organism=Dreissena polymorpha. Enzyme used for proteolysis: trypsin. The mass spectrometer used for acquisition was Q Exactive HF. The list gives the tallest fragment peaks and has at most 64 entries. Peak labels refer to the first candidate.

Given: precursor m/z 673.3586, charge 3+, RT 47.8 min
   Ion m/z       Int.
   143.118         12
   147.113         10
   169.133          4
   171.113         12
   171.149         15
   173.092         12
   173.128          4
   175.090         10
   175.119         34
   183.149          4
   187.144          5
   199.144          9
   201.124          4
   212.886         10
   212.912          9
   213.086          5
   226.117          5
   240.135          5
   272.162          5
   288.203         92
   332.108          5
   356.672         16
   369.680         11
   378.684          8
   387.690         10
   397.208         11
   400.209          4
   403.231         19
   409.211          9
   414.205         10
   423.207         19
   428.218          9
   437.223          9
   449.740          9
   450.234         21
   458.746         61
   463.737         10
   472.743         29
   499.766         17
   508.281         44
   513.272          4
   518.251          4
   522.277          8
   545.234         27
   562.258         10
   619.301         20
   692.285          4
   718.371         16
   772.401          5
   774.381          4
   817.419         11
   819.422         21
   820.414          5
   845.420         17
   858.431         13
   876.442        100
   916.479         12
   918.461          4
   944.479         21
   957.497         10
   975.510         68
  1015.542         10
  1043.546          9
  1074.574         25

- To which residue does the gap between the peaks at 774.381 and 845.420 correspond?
  The residue mass of alanine (A) is 71.037, which matches the gap of 71.039.

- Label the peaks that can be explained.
  876.442 -> y8, 288.203 -> y2, 975.510 -> y9, 175.119 -> y1, 472.743 -> b9(2+), 545.234 -> b5, 1074.574 -> y10, 819.422 -> y7, 944.479 -> b9, 619.301 -> y5, 403.231 -> y3, 423.207 -> b8(2+), 845.420 -> b8, 718.371 -> y6, 171.149 -> int. VV-CO, 858.431 -> y8-H2O, 173.092 -> int. TA, 916.479 -> a9, 171.113 -> int. AV, 143.118 -> int. AV-CO, 817.419 -> a8, 463.737 -> b9-H2O(2+), 387.690 -> b7(2+), 414.205 -> b8-H2O(2+), 957.497 -> y9-H2O, 1043.546 -> b10, 199.144 -> int. VV, 378.684 -> b7-H2O(2+), 522.277 -> b10(2+), 272.162 -> int. TAV, 332.108 -> int. TDD, 774.381 -> b7, 173.128 -> int. TV-CO, 201.124 -> int. TV, 513.272 -> b10-H2O(2+), 518.251 -> y4

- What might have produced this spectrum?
  SGREDKTAVVVGTVTDDLR (99%)